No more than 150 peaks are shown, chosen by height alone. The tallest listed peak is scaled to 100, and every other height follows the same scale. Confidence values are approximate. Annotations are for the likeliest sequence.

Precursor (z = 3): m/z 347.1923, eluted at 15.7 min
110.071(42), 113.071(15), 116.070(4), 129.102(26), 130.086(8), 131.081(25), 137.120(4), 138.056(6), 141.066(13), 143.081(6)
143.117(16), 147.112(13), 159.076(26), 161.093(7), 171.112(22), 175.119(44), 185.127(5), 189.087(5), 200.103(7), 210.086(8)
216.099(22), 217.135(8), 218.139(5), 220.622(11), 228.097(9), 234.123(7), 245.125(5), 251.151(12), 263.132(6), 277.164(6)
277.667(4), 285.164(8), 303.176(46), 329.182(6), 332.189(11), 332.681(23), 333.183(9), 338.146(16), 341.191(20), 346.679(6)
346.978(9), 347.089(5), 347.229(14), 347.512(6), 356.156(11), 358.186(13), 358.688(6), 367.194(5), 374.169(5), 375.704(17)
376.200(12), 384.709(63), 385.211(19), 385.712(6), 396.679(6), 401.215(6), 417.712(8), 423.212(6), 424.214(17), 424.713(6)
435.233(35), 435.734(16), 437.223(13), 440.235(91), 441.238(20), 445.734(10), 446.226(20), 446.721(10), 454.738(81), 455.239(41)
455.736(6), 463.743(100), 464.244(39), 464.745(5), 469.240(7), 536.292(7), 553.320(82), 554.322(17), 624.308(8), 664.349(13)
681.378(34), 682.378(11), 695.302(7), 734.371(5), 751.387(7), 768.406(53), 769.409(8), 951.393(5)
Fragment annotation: y1 175.119, y2 303.176, y3 440.235, y3^2 220.622, y4 553.320, y4^2 277.164, y5 681.378, y5^2 341.191, y6 768.406, y6^2 384.709, y7^2 435.233, y8^2 463.743, b2 171.112, y2-H2O 285.164, y3-NH3 423.212, y4-NH3 536.292, y5-NH3 664.349, y5-NH3^2 332.681, y6-NH3 751.387, y6-H2O^2 375.704, y6-NH3^2 376.200, y8-H2O^2 454.738, b5-H2O 469.240, a2 143.117, GT-CO internal 131.081, GT-H2O internal 141.066, GT internal 159.076, TS-CO internal 161.093, TS internal 189.087, SQ internal 216.099, LH internal 251.151, SQL internal 329.182, GTSQ internal 374.169, immonium H 110.071, y4^2+i 277.667, y5-NH3^2+i 333.183, y6^2+i 385.211, y6^2+2i 385.712, y7^2+i 435.734, y3+i 441.238, y8-H2O^2+i 455.239, y8-H2O^2+2i 455.736, y8^2+i 464.244, y8^2+2i 464.745, y4+i 554.322, y5+i 682.378, y6+i 769.409
Best hit: LGTSQLHQR
How sure: confident, 99%
PTMs: none | Calculated monoisotopic mass: 1038.5570 Da | Error: -1.9 ppm | Matched intensity: 76% | Bonds covered: 8 of 8 | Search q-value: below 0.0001 | Protein: Coiled-coil domain-containing protein 93 (Ccdc93, G3H5F2) | Location: 309-317 | Observed mass: 1038.555 Da

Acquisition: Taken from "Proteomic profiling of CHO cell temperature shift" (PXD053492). Sample source (organism): Cricetulus griseus. Sample conditions: strain: CHO-K1 (monoclonal antibody producing); material: cells; medium: SFM-II; treatment: temperature shift to 31 °C. The protease used was trypsin. Instrument and fragmentation method: Orbitrap Eclipse, HCD.